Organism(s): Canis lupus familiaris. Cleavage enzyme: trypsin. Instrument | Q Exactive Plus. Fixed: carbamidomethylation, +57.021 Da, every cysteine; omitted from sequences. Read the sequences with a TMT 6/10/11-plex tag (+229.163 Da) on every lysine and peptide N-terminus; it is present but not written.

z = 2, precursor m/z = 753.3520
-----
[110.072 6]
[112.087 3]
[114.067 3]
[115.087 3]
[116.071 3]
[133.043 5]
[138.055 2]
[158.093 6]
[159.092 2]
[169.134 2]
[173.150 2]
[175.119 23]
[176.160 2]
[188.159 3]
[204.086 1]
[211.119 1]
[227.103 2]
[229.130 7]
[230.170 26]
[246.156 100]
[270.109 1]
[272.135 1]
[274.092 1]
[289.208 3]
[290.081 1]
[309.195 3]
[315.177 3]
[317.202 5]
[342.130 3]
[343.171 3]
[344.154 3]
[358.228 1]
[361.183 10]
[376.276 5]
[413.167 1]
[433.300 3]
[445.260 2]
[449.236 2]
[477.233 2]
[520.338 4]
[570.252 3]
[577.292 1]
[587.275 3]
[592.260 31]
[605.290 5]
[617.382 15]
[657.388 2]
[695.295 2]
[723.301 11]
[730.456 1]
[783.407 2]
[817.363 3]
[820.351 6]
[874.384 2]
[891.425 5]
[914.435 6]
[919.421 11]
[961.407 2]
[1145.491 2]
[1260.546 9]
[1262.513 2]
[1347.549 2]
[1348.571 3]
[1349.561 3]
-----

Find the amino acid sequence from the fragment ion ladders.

Precursor m/z 753.3520, charge 2+, neutral mass 1504.689 Da.

The y-ion series, read from the C-terminus, with a start of 19.018 (water plus a proton):
y1 175.119: +156.101 = R
y2 246.156: +71.037 = A
y3 361.183: +115.027 = a mass that would fit D
y5 587.275: +226.092 = possibly E + P
y7 783.407: +196.132 = possibly P + V
y8 914.435: +131.028 = M
From the last y ion to the intact peptide (MH+): 591.26 = a gap, left open

The b series goes from the N-terminus, and its starting value is a proton (1.007):
b1 317.202: +316.195 = S with the terminal +229.16
b2 477.233: +160.031 = C(+57.02)
b3 592.260: +115.027 = D
b4 723.301: +131.041 = M
b5 820.351: +97.050 = P
b6 919.421: +99.070 = V
b 1260.546: +341.125 = a gap, left open
End of the b ladder to MH+ - H2O: 227.14 = possibly A + R, or L/I + N, or Q + V

Reading, N- to C-terminus: SCDMPV[226.092 Da][115.027 Da]AR (unresolved stretches are given as masses).

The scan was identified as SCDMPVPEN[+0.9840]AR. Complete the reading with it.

226.092 Da is PE, whose residues add up to 226.095.
115.027 Da is N[+0.9840], whose residues add up to 115.027.
Whole peptide: calculated 1504.685 Da, measured 1504.689.

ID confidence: 99%
Matched peaks:
mz,ion
112.087,imm(R-NH3)
133.043,imm(C(cam))
158.093,y1-NH3
175.119,y1
227.103,int. PE
229.130,y2-NH3
230.170,whole tag
246.156,y2
289.208,a1
317.202,b1
342.130,int. PEN[+0.9840]
343.171,y3-H2O
344.154,y3-NH3
361.183,y3
413.167,int. PEN[+0.9840]A
449.236,a2
477.233,b2
570.252,y5-NH3
587.275,y5
592.260,b3
723.301,b4
783.407,y7
820.351,b5
891.425,a6
914.435,y8
919.421,b6
1260.546,b9